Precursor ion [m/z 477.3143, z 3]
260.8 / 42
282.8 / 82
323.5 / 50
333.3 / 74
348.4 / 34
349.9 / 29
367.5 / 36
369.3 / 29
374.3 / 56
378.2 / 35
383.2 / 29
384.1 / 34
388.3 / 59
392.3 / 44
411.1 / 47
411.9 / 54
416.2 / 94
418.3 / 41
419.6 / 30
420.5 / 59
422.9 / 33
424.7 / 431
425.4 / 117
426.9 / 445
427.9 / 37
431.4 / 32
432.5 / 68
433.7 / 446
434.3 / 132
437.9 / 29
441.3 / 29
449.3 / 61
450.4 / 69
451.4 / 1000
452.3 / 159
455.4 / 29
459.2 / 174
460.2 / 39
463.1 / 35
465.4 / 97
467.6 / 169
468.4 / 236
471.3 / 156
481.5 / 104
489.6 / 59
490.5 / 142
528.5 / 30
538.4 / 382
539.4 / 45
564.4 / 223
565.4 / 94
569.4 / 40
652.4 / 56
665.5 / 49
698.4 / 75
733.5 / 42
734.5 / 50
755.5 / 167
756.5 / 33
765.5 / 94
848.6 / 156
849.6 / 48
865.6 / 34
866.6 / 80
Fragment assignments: 451.4 (y1), 564.4 (y2), 282.8 (y2^2+), 665.5 (y3), 865.6 (y5), 418.3 (b1), 652.4 (b3), 765.5 (b4), 383.2 (b4^2+), 866.6 (b5), 490.5 (b6^2+), 481.5 (b6-H2O^2+), 433.7 (y5^2+ or b5^2+), 848.6 (b5-H2O or y5-NH3), 452.3 (y1 isotope)
Top candidate: (+304.21)-LFSLTLK(+304.21)
P(correct): 0.80
Next best: (+304.21)-LFSITLK(+304.21) [0.10]; (+304.21)-LFSLTIK(+304.21) [0.10]
I/L variants: identical fragment masses.

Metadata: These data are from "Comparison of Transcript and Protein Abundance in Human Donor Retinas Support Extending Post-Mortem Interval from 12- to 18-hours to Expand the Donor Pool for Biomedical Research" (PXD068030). The origin of the sample is Homo sapiens. The sample: material: retina (macular punch inferior to fovea); mixed in multiplex: post-mortem interval 12 h and 18 h, 7 donors; fraction: high pH fraction 40% acetonitrile. The sample was digested using trypsin. Instrument and fragmentation method: Orbitrap Eclipse, CID. Fragment masses are of low resolution, good to about 0.5 m/z.